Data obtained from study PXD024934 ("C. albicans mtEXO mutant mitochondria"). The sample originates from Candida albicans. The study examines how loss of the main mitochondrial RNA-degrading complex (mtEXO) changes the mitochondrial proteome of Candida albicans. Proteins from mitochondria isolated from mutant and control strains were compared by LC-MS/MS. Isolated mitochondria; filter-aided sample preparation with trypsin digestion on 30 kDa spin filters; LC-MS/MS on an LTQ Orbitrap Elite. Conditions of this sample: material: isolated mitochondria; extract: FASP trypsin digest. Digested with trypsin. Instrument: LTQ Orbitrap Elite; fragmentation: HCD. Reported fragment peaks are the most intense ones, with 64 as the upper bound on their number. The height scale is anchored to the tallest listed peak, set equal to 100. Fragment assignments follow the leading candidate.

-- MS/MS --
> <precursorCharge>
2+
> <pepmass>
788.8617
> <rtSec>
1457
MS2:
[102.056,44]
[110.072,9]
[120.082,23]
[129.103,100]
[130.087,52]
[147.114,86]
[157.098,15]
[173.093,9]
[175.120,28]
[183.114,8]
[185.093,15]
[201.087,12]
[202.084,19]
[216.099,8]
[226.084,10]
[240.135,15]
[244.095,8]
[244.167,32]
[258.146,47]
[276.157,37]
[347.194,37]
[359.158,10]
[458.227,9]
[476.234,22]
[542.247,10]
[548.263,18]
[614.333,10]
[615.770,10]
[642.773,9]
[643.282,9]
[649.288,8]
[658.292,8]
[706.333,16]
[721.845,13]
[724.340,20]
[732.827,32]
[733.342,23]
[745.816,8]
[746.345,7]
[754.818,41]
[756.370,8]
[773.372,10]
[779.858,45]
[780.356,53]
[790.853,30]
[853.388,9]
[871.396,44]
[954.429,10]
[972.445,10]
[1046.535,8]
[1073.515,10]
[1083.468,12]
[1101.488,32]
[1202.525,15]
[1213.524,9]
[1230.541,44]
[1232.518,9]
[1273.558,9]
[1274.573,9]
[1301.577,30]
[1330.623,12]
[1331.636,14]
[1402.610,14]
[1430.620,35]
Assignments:
102.06,a1
129.10,y1-H2O
130.09,y1-NH3
147.11,y1
173.09,internal EA-CO
201.09,internal EA
216.10,a2
226.08,b2-H2O
244.10,b2
258.15,y2-H2O
276.16,y2
347.19,y3
458.23,y4-H2O
476.23,y4
542.25,b9-H2O(2+)
615.77,b10(2+)
642.77,b11-NH3(2+)
643.28,b5
706.33,y6
724.34,y12(2+)
756.37,b6
779.86,prec-H2O(2+)
780.36,prec-NH3(2+)
853.39,b7-H2O
871.40,b7
954.43,b8-H2O
972.45,b8
1073.52,y9-NH3
1083.47,b9-H2O
1101.49,b9
1230.54,b10
1301.58,b11
1402.61,a12
1430.62,b12
Putative peptide: ENQDRIDTEEAEK
Confidence: firm
Close rivals: -
Mods: none
Chemical formula: C62H101N19O29
Theoretical neutral mass: 1575.7013 Da
Share of listed intensity explained: 66%
Backbone bonds with an ion: 10 of 12
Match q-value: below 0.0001
Source protein: Eisosome protein 1 (EIS1, A0A1D8PJ10)
Residues: 432-444
Protein's organism: Candida albicans
Order not shown by the fragments: Q3-R5